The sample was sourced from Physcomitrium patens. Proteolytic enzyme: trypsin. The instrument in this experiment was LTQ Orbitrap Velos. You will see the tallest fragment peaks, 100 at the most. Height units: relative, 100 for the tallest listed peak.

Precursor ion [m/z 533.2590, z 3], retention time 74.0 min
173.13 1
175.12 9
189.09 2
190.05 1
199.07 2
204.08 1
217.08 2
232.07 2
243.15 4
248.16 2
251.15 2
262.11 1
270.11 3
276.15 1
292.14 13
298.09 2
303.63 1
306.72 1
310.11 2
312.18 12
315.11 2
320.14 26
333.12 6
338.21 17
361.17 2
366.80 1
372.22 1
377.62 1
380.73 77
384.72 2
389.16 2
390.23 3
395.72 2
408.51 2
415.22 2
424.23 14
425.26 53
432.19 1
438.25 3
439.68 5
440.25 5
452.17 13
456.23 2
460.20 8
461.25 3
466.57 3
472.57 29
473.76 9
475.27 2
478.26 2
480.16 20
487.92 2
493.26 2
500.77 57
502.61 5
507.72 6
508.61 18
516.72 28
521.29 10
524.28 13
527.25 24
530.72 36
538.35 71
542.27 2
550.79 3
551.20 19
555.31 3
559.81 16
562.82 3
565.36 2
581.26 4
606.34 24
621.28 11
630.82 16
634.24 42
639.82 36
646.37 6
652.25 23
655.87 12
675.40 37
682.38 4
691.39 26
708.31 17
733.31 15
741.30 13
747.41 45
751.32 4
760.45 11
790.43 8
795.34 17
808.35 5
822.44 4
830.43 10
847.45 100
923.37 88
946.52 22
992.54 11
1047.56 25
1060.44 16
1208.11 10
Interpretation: [-17.0265]-QAHC[+57.0215]ATVGDHLLHR
Reliability: 99%
Calculated monoisotopic mass: 1596.7579 Da
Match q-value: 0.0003
Protein match: alanine--glyoxylate transaminase (LOC112287430, A9RWB7)
Location: 379-392
Species: Physcomitrium patens
Order not fixed by the main ion series: Q1-A2
Peaks accounted for:
* 175.12 = y1
* 312.18 = y2
* 425.26 = y3
* 538.35 = y4
* 675.40 = y5
* 338.21 = y5++
* 790.43 = y6
* 395.72 = y6++
* 847.45 = y7
* 424.23 = y7++
* 946.52 = y8
* 473.76 = y8++
* 1047.56 = y9
* 524.28 = y9++
* 559.81 = y10++
* 639.82 = y11++
* 472.57 = y12+++
* 320.14 = b3
* 480.16 = b4
* 551.20 = b5
* 652.25 = b6
* 751.32 = b7
* 808.35 = b8
* 923.37 = b9
* 1060.44 = b10
* 530.72 = b10++
* 830.43 = y7-NH3
* 415.22 = y7-H2O++
* 550.79 = y10-H2O++
* 630.82 = y11-H2O++
* 232.07 = b4-NH3++
* 634.24 = b6-H2O
* 733.31 = b7-H2O
* 292.14 = a3
* 452.17 = a4
* 527.25 = precursor-H2O+++
* 251.15 = int. HL
* 315.11 = int. C[+57.0215]AT-H2O
* 333.12 = int. C[+57.0215]AT
* 432.19 = int. C[+57.0215]ATV